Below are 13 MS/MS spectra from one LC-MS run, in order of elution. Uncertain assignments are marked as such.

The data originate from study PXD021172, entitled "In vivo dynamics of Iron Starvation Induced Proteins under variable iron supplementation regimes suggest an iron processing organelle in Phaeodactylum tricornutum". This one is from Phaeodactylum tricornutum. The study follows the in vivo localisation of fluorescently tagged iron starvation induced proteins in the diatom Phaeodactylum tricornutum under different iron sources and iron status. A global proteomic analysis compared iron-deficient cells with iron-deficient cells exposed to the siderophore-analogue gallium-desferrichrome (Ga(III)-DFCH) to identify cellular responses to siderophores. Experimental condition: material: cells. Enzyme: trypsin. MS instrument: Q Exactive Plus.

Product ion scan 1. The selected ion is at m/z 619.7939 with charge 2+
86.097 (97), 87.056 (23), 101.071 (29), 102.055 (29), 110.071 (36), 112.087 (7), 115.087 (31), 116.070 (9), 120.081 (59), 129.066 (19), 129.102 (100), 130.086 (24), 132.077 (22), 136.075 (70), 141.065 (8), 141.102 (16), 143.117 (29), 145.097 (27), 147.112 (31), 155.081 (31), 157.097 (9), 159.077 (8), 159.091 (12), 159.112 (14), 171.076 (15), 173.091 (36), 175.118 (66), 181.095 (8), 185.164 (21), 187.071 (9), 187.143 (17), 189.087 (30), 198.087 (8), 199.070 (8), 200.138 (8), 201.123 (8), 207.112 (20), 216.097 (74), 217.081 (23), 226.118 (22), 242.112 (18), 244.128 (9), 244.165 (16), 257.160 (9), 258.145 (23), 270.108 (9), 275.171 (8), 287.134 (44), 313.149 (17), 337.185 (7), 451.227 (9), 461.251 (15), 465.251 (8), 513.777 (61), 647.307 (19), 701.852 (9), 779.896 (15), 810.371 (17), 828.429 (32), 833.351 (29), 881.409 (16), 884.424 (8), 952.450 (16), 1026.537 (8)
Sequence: TNAAAYGEWQK (firm, 99%)
Formula: C55H79N15O18 | Mass error: +0.4 ppm
Identified fragments: 87.056 N immonium; 101.071 Q immonium; 102.055 E immonium; 129.102 y1-H2O; 130.086 y1-NH3; 136.075 Y immonium; 147.112 y1; 159.091 W immonium; 198.087 b2-H2O; 199.070 b2-NH3; 216.097 b2; 257.160 y2-H2O; 258.145 y2-NH3; 270.108 b3-NH3; 275.171 y2; 287.134 b3; 461.251 y3; 647.307 y5; 810.371 y6; 881.409 y7; 952.450 y8

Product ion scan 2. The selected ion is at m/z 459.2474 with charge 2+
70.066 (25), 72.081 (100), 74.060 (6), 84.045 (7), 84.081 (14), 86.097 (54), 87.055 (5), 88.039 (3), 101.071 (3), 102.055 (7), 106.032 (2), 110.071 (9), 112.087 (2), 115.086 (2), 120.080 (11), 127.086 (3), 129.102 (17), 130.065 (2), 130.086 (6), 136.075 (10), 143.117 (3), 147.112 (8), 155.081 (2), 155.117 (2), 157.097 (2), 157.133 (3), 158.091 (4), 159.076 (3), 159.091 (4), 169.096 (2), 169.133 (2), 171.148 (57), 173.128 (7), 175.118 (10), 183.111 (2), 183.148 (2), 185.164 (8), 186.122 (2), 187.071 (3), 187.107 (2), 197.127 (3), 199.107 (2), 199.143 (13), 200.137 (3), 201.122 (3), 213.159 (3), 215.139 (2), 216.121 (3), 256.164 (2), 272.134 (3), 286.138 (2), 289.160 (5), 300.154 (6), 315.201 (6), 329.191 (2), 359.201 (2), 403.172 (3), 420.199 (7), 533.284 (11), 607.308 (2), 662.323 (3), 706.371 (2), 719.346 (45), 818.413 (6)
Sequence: VVGELMGGR (firm, 99%)
Formula: C38H68N12O12S | Mass error: +0.2 ppm
Identified fragments: 72.081 V immonium; 84.045 E-H2O immonium; 86.097 L/I immonium; 102.055 E immonium; 112.087 R-NH3 immonium; 129.102 int VG-CO; 157.097 int VG; 158.091 y1-NH3; 159.076 int GE-CO; 171.148 a2; 175.118 y1; 187.071 int GE; 199.143 b2; 256.164 b3; 272.134 y3-NH3; 286.138 int VGE; 289.160 y3; 300.154 int GEL; 403.172 y4-NH3; 420.199 y4; 533.284 y5; 662.323 y6; 719.346 y7; 818.413 y8

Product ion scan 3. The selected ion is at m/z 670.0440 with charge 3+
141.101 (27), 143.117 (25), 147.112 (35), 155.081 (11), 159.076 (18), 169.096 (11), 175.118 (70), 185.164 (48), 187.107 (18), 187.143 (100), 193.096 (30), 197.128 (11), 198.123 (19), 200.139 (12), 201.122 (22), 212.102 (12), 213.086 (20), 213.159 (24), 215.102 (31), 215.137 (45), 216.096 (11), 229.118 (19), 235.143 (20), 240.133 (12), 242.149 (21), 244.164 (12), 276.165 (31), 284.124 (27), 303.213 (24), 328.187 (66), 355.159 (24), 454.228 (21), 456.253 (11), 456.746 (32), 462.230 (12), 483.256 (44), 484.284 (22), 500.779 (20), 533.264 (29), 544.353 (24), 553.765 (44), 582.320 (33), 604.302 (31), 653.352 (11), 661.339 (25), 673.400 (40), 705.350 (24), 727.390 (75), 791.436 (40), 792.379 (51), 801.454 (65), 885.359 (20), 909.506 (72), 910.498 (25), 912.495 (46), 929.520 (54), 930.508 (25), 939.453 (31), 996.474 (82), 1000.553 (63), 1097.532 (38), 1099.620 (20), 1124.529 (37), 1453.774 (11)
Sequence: VDLVKPDAAVAQQEQIRK (firm, 99%)
Formula: C87H150N26O28 | Mass error: -0.6 ppm
Identified fragments: 147.112 y1; 187.107 a2; 200.139 y3-NH3^2; 215.102 b2; 242.149 int AAV; 284.124 int PDA; 303.213 y2; 328.187 b3; 355.159 int PDAA; 454.228 int PDAAV; 456.253 y7-H2O^2; 456.746 y7-NH3^2; 500.779 y8^2; 544.353 y4; 673.400 y5; 727.390 y13^2; 791.436 y14^2; 801.454 y6; 909.506 b9; 912.495 y7-NH3; 929.520 y7; 1000.553 y8; 1099.620 y9; 1453.774 y13

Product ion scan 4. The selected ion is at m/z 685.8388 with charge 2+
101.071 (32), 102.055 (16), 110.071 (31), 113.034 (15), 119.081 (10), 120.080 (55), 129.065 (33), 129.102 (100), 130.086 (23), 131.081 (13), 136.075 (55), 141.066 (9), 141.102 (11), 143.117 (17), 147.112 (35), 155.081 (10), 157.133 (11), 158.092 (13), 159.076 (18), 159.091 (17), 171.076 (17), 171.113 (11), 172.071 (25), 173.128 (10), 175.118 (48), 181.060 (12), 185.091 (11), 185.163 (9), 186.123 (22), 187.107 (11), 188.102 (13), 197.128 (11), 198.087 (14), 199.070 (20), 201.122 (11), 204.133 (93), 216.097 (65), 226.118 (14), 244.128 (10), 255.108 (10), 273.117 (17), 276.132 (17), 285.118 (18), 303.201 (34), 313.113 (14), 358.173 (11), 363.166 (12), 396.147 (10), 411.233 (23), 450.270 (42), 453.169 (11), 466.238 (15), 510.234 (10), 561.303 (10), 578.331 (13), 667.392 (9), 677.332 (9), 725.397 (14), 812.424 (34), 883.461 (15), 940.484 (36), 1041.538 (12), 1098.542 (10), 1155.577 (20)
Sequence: TNGGTGASFQFVGK (firm, 99%)
Formula: C60H91N17O20 | Mass error: +0.3 ppm
Identified fragments: 101.071 Q immonium; 120.080 F immonium; 129.065 int GA; 129.102 y1-H2O; 130.086 y1-NH3; 131.081 int GT-CO; 141.066 int GT-H2O; 147.112 y1; 159.076 int GT; 172.071 int NG; 186.123 y2-H2O; 187.107 y2-NH3; 188.102 a2; 198.087 b2-H2O; 199.070 b2-NH3; 204.133 y2; 216.097 b2; 255.108 b3-H2O; 273.117 b3; 276.132 int FQ; 303.201 y3; 313.113 b4-NH3; 363.166 int SFQ; 450.270 y4; 510.234 int SFQF; 561.303 y5-NH3; 578.331 y5; 677.332 parent-NH3^2; 725.397 y6; 812.424 y7; 883.461 y8; 940.484 y9; 1041.538 y10; 1098.542 y11; 1155.577 y12

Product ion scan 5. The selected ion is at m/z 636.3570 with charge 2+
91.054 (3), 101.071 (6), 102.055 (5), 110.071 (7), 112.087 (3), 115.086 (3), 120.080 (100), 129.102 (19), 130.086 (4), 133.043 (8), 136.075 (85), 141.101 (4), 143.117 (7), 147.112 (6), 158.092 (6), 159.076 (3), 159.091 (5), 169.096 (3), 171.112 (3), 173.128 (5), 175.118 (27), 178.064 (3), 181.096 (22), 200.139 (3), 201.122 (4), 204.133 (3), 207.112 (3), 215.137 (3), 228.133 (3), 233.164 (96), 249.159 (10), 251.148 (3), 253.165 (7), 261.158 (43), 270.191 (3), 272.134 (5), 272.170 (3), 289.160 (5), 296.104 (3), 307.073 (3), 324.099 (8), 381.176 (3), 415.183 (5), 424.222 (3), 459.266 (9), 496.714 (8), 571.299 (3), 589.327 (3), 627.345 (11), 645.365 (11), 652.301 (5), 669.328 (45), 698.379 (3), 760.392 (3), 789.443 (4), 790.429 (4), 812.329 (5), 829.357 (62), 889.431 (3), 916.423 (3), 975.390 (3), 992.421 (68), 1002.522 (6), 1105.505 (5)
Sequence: LRLEDAINATR (good, 90%)
Formula: C53H94N18O18 | Mass error: +0.1 ppm
Identified fragments: 102.055 E immonium; 112.087 R-NH3 immonium; 158.092 y1-NH3; 175.118 y1; 253.165 b2-NH3; 270.191 b2; 571.299 y10-NH3^2; 627.345 b5; 645.365 y6; 698.379 b6; 760.392 y7; 889.431 y8; 1002.522 y9

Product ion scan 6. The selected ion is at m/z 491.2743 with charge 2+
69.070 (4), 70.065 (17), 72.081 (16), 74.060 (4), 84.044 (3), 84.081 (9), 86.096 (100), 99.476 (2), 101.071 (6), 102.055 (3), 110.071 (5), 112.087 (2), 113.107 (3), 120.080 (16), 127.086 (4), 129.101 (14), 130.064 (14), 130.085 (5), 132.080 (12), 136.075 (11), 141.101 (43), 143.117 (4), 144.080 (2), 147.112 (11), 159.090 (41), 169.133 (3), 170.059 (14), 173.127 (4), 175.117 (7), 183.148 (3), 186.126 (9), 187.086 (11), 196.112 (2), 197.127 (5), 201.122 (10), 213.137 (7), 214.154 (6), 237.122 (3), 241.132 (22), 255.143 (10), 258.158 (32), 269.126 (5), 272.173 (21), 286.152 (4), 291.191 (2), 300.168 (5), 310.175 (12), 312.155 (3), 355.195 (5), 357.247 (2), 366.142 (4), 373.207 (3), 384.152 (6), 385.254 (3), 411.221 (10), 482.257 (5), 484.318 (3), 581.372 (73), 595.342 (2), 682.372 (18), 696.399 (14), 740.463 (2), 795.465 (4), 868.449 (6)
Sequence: IWSLATYK (firm, 99%)
Formula: C48H72N10O12 | Mass error: +0.9 ppm
Identified fragments: 74.060 T immonium; 84.081 K-NH3 immonium; 86.096 L/I immonium; 129.101 y1-H2O; 130.085 y1-NH3; 136.075 Y immonium; 147.112 y1; 159.090 W immonium; 272.173 a2; 300.168 b2; 310.175 y2; 373.207 int SLAT; 411.221 y3; 482.257 y4; 595.342 y5; 682.372 y6; 868.449 y7

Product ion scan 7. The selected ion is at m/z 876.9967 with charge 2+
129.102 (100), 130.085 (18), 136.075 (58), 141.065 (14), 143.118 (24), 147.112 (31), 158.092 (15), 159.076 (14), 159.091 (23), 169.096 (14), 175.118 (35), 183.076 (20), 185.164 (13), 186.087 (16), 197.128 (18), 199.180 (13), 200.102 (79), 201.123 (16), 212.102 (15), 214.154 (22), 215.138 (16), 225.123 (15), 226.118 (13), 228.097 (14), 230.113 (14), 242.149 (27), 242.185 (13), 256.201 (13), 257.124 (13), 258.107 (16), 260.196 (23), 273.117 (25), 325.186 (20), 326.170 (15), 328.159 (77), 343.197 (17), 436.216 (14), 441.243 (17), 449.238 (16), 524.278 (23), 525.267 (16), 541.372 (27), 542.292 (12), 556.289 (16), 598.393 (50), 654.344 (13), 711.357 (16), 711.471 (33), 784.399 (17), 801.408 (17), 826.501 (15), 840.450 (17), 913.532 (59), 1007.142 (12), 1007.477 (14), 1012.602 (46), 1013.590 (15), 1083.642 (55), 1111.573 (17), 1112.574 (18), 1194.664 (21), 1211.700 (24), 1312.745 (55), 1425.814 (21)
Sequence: AQQLTQAVSDLGPAIIK (firm, 99%)
Formula: C77H133N21O25 | Mass error: +0.4 ppm
Identified fragments: 129.102 y1-H2O; 130.085 y1-NH3; 147.112 y1; 169.096 int PA; 183.076 b2-NH3; 197.128 int LT-H2O; 200.102 b2; 212.102 int TQ-H2O; 214.154 int QL-CO; 215.138 int LT; 226.118 int GPA; 230.113 int TQ; 242.149 int QL; 242.185 y2-H2O; 257.124 int QQ; 260.196 y2; 325.186 int QLT-H2O; 328.159 b3; 343.197 int QLT; 441.243 b4; 524.278 b5-H2O; 525.267 b5-NH3; 541.372 y5; 542.292 b5; 598.393 y6; 711.471 y7; 826.501 y8; 840.450 b8; 913.532 y9; 1012.602 y10; 1083.642 y11; 1194.664 y12-NH3; 1211.700 y12; 1312.745 y13; 1425.814 y14

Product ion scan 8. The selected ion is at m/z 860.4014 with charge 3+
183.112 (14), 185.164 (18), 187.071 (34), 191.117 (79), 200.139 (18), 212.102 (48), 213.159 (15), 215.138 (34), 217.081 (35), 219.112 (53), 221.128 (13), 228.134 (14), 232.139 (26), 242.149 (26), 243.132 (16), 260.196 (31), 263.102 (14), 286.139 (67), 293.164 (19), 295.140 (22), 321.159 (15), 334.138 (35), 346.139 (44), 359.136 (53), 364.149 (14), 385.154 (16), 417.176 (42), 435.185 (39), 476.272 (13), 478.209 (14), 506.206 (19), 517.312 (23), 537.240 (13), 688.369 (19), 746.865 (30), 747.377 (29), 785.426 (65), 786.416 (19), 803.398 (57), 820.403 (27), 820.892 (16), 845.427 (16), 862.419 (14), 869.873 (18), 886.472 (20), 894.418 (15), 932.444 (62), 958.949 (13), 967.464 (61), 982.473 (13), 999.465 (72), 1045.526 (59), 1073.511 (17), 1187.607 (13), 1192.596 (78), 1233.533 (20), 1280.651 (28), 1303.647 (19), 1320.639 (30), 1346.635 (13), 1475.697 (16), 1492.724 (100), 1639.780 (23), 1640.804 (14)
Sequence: AFDTFPNM[Oxidation]FPDEQYLRDSEIK (good, 90%)
Formula: C116H167N27O38S | Mass error: +5.3 ppm
Identified fragments: 191.117 a2; 219.112 b2; 260.196 y2; 334.138 b3; 346.139 int FDT-H2O; 359.136 int PNM[Oxidation]; 364.149 int FDT; 417.176 b4-H2O; 435.185 b4; 476.272 y4; 506.206 int FPNM[Oxidation]; 746.865 y12^2; 820.403 y13^2; 967.464 y16-CH4SO^2; 999.465 y16^2; 1280.651 y10; 1475.697 y12-NH3; 1492.724 y12; 1639.780 y13

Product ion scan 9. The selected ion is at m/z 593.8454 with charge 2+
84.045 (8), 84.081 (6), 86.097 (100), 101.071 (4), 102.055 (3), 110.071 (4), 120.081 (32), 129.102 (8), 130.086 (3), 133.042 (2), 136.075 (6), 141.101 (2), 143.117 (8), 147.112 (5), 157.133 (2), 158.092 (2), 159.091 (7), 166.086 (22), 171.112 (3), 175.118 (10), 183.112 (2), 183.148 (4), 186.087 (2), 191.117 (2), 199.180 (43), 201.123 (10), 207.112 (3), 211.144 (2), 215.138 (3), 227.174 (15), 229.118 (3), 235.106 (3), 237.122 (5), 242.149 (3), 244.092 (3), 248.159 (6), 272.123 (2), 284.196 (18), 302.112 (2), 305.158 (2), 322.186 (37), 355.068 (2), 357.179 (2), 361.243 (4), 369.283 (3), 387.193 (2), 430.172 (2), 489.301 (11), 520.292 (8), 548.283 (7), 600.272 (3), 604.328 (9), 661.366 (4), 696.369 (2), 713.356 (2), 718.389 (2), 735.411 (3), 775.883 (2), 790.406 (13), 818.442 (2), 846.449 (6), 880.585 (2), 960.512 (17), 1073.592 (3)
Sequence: LLGLWDGALTK (firm, 99%)
Formula: C56H91N13O15 | Mass error: +0.4 ppm
Identified fragments: 84.081 K-NH3 immonium; 86.097 L/I immonium; 129.102 y1-H2O; 130.086 y1-NH3; 143.117 int LG-CO; 147.112 y1; 159.091 W immonium; 171.112 int LG; 199.180 a2; 215.138 int LT; 227.174 b2; 242.149 int GAL; 244.092 int DGA; 248.159 y2; 284.196 b3; 302.112 int WD; 361.243 y3; 387.193 y7-NH3^2; 430.172 int WDGA; 489.301 y5; 604.328 y6; 790.406 y7; 960.512 y9; 1073.592 y10

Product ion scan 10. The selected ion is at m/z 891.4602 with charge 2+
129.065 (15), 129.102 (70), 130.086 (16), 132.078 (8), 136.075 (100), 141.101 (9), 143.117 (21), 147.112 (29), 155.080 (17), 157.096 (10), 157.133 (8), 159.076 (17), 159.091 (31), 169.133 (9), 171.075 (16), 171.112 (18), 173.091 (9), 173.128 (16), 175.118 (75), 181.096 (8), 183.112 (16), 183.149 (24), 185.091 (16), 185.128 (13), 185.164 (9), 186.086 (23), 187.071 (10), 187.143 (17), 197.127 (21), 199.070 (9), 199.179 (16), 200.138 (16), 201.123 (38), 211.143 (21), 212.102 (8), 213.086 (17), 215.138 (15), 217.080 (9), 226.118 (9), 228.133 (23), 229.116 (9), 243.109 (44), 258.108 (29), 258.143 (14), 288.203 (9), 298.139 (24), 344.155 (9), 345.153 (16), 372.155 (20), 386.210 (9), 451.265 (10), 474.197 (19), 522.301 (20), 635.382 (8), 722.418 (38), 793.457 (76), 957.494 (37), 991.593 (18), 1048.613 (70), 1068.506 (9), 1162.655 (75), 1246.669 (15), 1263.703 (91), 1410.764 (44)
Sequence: GGQEFTNGVVASLAYLR (firm, 99%)
Formula: C79H124N22O25 | Mass error: -2.8 ppm
Identified fragments: 129.102 int GV-CO; 136.075 Y immonium; 143.117 int VA-CO; 157.096 int GV; 157.133 int LA-CO; 159.076 int AS; 171.112 int VA; 173.128 int SL-CO; 175.118 y1; 183.112 int SL-H2O; 185.128 int LA; 186.086 int GQ; 201.123 int SL; 243.109 b3; 258.108 int QE; 258.143 int VAS; 288.203 y2; 344.155 a4; 372.155 b4; 451.265 y3; 522.301 y4; 635.382 y5; 722.418 y6; 793.457 y7; 991.593 y9; 1048.613 y10; 1162.655 y11; 1246.669 y12-NH3; 1263.703 y12; 1410.764 y13

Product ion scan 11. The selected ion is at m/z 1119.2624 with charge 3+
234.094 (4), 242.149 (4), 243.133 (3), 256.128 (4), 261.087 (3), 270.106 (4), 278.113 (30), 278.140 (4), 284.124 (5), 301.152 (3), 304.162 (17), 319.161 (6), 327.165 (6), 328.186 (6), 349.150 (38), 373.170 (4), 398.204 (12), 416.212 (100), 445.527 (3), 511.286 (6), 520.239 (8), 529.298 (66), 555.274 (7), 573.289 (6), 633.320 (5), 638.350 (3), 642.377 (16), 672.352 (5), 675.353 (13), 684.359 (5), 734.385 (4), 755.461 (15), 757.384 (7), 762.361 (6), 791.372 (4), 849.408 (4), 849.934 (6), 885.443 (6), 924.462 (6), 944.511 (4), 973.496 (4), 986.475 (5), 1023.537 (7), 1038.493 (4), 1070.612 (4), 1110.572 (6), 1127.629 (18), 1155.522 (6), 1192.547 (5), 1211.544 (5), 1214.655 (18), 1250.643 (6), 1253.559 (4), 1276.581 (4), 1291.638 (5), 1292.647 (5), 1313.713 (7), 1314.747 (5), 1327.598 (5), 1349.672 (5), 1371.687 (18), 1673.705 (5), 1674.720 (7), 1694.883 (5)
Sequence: NYAPPTLQTASQVSGTVVEVVSGDTVLILPDGK (good, 90%)
Formula: C148H243N37O51 | Mass error: +2.8 ppm
Identified fragments: 242.149 int LQ; 261.087 b2-NH3; 270.106 int PDG; 278.113 b2; 301.152 y3-H2O; 319.161 y3; 328.186 int VVE; 349.150 b3; 373.170 int GDTV; 398.204 y4-H2O; 416.212 y4; 511.286 y5-H2O; 529.298 y5; 638.350 int PPTLQT; 642.377 y6; 755.461 y7; 757.384 b7; 885.443 b8; 1070.612 y10; 1127.629 y11; 1214.655 y12; 1313.713 y13; 1371.687 b13

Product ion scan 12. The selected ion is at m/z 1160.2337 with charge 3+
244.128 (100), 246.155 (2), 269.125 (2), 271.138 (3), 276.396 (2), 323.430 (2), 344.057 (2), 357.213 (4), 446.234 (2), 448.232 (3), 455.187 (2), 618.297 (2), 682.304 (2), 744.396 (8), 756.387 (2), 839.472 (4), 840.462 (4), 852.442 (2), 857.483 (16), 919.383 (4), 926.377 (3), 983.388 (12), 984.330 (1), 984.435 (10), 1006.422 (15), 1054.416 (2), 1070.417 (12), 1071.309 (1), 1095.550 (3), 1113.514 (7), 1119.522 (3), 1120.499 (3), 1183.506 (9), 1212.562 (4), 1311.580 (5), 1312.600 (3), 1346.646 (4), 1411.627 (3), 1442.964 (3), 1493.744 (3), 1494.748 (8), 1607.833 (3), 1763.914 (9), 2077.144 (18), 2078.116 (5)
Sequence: IQGIGAGFIPGNADTSLLDEVVQISGEDSM[Oxidation]AMAR (good, 85%)
Formula: C147H240N40O53S2 | Mass error: +1.1 ppm
Identified fragments: 246.155 y2; 269.125 int PGN; 448.232 y4; 455.187 int PGNAD; 618.297 y6-CH4SO; 682.304 y6; 744.396 b8; 839.472 b9-H2O; 840.462 b9-NH3; 857.483 b9; 926.377 y8; 983.388 y9; 1006.422 y10-CH4SO; 1070.417 y10; 1183.506 y11; 1311.580 y12

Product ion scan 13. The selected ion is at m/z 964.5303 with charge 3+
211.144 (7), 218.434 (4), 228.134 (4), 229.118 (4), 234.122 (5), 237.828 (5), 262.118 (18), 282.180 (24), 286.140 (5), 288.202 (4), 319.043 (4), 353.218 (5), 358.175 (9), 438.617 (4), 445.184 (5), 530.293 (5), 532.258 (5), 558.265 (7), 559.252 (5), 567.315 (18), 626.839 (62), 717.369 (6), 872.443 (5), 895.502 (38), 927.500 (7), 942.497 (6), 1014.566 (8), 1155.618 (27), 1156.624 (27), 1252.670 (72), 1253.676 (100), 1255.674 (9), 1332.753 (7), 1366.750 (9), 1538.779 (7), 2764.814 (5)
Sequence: NFNSIVLTAPAIIGDLPPYPVYFTLR (tentative, 60%)
Identified fragments: 211.144 int LP; 229.118 int DL; 234.122 a2; 262.118 b2; 282.180 int PAI; 286.140 int IGD; 288.202 y2; 353.218 int APAI; 358.175 int PPY; 445.184 b4-H2O; 558.265 b5-H2O; 559.252 b5-NH3; 567.315 int PAIIGD; 626.839 y10^2; 872.443 b8-NH3; 895.502 y7; 942.497 b9-H2O; 1155.618 y9; 1156.624 y9 iso1; 1252.670 y10; 1253.676 y10 iso1